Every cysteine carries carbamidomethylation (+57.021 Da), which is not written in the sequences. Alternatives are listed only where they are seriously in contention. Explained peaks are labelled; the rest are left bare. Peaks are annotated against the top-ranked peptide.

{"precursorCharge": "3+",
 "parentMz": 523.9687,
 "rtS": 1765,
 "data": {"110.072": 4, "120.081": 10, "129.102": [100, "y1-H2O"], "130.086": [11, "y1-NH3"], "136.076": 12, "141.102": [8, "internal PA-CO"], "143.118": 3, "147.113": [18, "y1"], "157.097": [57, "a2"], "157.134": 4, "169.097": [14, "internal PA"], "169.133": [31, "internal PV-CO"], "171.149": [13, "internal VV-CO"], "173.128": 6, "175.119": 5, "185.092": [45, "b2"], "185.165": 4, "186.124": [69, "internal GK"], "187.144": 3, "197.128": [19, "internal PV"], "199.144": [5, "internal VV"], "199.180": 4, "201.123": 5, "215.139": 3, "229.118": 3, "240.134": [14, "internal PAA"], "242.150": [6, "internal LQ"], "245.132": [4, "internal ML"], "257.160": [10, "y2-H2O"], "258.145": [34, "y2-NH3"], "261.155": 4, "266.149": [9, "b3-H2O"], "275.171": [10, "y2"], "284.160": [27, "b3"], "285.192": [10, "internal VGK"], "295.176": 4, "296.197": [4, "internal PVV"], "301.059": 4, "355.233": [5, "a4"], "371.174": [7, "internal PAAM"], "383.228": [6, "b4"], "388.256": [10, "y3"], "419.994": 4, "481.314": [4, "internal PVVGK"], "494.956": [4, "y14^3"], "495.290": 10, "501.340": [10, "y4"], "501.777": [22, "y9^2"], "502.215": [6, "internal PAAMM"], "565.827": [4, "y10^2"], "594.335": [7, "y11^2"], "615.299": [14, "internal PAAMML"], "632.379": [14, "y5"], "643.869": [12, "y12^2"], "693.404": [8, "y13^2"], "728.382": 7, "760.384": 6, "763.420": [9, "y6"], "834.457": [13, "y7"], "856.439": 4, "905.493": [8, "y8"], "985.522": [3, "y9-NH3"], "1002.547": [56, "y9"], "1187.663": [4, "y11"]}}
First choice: SPVVGKPAAMMLLQK 0.99
Theoretical neutral mass: 1568.8782 Da
Mass error: +3.8 ppm
Bonds covered: 14 of 14
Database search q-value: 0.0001
Organism: Roseburia intestinalis

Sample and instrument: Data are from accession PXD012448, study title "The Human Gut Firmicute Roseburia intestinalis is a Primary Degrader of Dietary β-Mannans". Organism: Roseburia intestinalis L1-82. Mid-exponential cultures; bead-beating lysis, TCA precipitation, SDS-PAGE cut into five slices, in-gel tryptic digestion, C18 ZipTip desalting; nanoLC-MS/MS on Q Exactive; MaxQuant label-free quantification. Experimental condition: strain: L1-82; genome: PRJNA30005; medium: YCFA with 0.5% glucose; time: mid-exponential phase. The sample was digested using trypsin. The mass spectrometer used was Q Exactive, with HCD as the fragmentation method.